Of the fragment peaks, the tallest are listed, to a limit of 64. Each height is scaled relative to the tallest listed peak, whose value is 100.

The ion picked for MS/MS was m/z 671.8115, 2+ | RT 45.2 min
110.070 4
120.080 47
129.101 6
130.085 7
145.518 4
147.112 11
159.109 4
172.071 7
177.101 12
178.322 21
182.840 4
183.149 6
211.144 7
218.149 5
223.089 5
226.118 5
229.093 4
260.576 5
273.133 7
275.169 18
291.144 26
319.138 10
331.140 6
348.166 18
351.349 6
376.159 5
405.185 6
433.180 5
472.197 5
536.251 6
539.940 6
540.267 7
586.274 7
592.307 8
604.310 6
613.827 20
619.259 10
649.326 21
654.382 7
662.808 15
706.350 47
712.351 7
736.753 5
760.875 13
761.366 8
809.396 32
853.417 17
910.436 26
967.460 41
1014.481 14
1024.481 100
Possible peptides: {"GGGFGGGFGGPGYGAK": "99%"}
Modified residues: none | Chemical formula: C61H83N17O18 | Calculated monoisotopic mass: 1341.6102 Da | Precursor mass error: -1.3 ppm | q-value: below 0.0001 | Measured neutral mass: 1341.608 Da
Annotated peaks:
1024.481 → y12
706.350 → y8
120.080 → imm. F
967.460 → y11
910.436 → y10
291.144 → a4
649.326 → y7
348.166 → a5
275.169 → y3
853.417 → y9
662.808 → prec-H2O++
147.112 → y1
319.138 → b4
619.259 → b8-H2O
592.307 → y6
172.071 → b3
586.274 → y13++
130.085 → y1-NH3
129.101 → y1-H2O
405.185 → a6
218.149 → y2
376.159 → b5
472.197 → b7-H2O
433.180 → b6

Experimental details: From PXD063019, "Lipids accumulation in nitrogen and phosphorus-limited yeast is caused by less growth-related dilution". The study covers Yarrowia lipolytica and Rhodotorula toruloides. Sample conditions: strain: IFO0880; material: cells; method: label-free data-dependent acquisition, Orbitrap Fusion Lumos. Protease: trypsin. Fragmentation | HCD.